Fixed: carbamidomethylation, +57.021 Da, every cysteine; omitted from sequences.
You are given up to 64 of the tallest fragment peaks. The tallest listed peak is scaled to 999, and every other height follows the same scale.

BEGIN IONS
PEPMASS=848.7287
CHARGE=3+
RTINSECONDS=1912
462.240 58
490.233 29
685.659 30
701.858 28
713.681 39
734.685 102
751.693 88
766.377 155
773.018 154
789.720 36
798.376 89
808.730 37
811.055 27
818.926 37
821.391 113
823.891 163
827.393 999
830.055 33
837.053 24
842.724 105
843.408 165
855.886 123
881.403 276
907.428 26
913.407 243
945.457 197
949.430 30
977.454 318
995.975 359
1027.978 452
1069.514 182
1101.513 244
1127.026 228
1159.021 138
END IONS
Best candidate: GGLDFTKDDENVNSQPFM(ox)RW(ox)R 0.25; alternatively GGLDFTKDDENVNSQP(ox)FM(ox)RWR 0.10
Same sequence; the site is what is uncertain.
Explained peaks (best match): y5 827.393; y12 2+ 798.376; y13 2+ 855.886; y14 2+ 913.407; y15 2+ 977.454; y16 2+ 1027.978; y17 2+ 1101.513; y18 2+ 1159.021; y18 3+ 773.018; b5 490.233; b9 949.430; y6-NH3 907.428; y12-CH4SO 2+ 766.377; y13-CH4SO 2+ 823.891; y14-CH4SO 2+ 881.403; y15-CH4SO 2+ 945.457; y16-CH4SO 2+ 995.975; y17-CH4SO 2+ 1069.514; y18-CH4SO 2+ 1127.026; a5 462.240; precursor-H2O 3+ 842.724

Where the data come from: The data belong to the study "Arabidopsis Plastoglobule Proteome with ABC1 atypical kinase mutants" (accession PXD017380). The sample comes from Arabidopsis thaliana. Conditions of this sample: strain: Col-0; time: 2.5 weeks growth; medium: soil, 16 hour photoperiod. Digestion protease: trypsin. The instrument was Q Exactive.